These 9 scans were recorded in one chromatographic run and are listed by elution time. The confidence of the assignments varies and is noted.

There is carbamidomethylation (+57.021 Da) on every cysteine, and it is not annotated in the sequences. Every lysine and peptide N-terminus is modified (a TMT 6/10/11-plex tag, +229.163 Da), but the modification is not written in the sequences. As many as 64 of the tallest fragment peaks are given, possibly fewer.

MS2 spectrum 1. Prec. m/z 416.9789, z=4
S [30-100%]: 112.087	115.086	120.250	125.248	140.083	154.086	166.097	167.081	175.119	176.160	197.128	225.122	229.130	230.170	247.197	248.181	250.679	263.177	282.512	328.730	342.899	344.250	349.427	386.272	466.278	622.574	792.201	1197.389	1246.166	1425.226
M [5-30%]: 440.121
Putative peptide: unassigned
Precursor neutral mass: 1663.886 Da

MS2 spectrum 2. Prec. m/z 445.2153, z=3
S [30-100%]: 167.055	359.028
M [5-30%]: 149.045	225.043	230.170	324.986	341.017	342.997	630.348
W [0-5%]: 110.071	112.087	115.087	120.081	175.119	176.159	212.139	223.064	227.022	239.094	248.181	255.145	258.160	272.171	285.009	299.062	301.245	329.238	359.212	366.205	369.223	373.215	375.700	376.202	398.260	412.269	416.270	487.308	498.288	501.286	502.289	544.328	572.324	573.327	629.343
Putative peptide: unassigned
Precursor neutral mass: 1332.624 Da

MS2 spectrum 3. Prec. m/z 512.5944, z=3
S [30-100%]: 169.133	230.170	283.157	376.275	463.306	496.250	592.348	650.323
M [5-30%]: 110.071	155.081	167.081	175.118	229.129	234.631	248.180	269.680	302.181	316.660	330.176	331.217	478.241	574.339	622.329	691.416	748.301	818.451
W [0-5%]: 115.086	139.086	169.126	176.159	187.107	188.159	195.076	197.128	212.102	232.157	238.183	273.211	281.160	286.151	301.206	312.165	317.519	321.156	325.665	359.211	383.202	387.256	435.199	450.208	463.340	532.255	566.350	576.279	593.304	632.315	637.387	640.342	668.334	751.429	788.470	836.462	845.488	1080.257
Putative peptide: not identified
Precursor neutral mass: 1534.761 Da

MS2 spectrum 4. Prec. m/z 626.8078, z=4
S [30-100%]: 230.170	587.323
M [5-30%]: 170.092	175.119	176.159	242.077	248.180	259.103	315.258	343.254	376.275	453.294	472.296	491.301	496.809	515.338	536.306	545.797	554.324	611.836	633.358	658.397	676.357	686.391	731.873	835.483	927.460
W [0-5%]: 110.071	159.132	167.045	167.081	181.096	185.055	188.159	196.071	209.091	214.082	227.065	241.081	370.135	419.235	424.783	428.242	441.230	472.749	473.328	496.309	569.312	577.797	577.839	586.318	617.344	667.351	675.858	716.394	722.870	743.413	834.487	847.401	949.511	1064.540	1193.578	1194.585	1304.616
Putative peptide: unidentified
Precursor neutral mass: 2503.202 Da

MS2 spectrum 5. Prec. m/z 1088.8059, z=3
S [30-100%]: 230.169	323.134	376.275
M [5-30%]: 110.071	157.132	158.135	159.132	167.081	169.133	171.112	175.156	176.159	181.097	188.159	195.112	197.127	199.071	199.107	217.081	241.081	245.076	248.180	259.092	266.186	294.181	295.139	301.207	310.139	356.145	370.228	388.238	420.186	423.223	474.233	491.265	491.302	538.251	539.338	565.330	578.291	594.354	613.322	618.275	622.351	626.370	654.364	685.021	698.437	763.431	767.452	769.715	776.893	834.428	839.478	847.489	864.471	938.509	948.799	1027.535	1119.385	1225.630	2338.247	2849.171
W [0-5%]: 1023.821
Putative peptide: none found
Precursor neutral mass: 3263.396 Da

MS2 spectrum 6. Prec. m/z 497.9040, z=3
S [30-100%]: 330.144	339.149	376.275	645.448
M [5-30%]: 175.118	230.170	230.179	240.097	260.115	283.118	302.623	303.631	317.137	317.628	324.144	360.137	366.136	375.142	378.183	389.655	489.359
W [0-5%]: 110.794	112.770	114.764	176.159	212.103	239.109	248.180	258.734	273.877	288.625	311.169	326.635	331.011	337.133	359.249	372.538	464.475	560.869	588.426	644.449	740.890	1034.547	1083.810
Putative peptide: no confident match
Precursor neutral mass: 1490.690 Da

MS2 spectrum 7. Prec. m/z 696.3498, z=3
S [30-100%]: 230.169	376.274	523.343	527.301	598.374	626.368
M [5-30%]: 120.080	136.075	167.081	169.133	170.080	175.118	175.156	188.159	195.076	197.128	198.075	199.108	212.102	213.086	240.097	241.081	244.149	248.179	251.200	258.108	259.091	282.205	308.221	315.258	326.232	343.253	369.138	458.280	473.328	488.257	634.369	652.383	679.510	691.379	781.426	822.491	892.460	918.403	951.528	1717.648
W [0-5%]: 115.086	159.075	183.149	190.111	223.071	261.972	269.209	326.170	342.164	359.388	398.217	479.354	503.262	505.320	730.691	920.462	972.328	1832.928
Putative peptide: LDS[Phospho]VPVEEQEEFK
Reliability: 0.99
Theoretical neutral mass: 2086.0277 Da
Bond coverage: 8 of 12
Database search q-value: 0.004
Source protein: Kinetochore protein Nuf2 (NUF2, Q9BZD4)
Protein's organism: Homo sapiens
Precursor neutral mass: 2086.028 Da
Residues whose order the peaks leave open: V4-V6, E7-Q9
Identified fragments: 376.274 [y1], 523.343 [y2], 652.383 [y3], 781.426 [y4], 488.257 [y10³⁺], 343.253 [b1], 458.280 [b2], 920.462 [b6], 634.369 [y3-H2O], 892.460 [y5-NH3], 527.301 [b3-H3PO4], 626.368 [b4-H3PO4], 822.491 [b6-H3PO4], 951.528 [b7-H3PO4], 315.258 [a1], 169.133 [internal VP-CO], 197.128 [internal VP], 240.097 [internal EQ-H2O], 241.081 [internal EE-H2O], 258.108 [internal EQ], 259.091 [internal EE], 326.170 [internal PVE], 120.080 [imm(F)], 230.169 [cleaved tag]

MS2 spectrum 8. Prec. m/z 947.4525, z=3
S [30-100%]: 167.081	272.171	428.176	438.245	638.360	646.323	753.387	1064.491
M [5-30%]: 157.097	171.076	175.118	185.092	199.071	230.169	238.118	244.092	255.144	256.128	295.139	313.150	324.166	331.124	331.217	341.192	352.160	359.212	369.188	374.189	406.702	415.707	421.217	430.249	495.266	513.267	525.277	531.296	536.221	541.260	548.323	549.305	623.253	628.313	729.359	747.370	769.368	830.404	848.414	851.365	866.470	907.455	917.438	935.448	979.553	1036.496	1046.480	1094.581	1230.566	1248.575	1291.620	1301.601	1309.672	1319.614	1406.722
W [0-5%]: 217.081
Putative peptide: no peptide assigned
Precursor neutral mass: 2839.336 Da

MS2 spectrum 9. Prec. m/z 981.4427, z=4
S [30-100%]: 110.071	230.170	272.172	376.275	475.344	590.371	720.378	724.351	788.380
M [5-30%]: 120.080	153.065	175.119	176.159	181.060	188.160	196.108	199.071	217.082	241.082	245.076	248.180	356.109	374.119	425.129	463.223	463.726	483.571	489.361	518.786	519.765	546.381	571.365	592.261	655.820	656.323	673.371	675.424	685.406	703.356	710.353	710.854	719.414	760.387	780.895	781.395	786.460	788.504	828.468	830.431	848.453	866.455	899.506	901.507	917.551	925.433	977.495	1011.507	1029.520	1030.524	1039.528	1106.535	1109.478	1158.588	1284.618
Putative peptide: no peptide assigned
Precursor neutral mass: 3921.742 Da

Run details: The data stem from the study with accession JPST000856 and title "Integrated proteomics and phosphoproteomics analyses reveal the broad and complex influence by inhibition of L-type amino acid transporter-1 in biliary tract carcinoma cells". The material is from Homo sapiens. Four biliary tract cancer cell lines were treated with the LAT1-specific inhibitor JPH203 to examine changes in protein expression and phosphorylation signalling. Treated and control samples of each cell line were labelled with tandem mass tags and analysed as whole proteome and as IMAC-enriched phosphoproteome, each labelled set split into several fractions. Sample details: strain: KKU-213; material: biliary tract cancer cells; extract: IMAC phosphopeptide enrichment. Peptides were generated by digestion with trypsin. The instrument in this experiment was Q Exactive.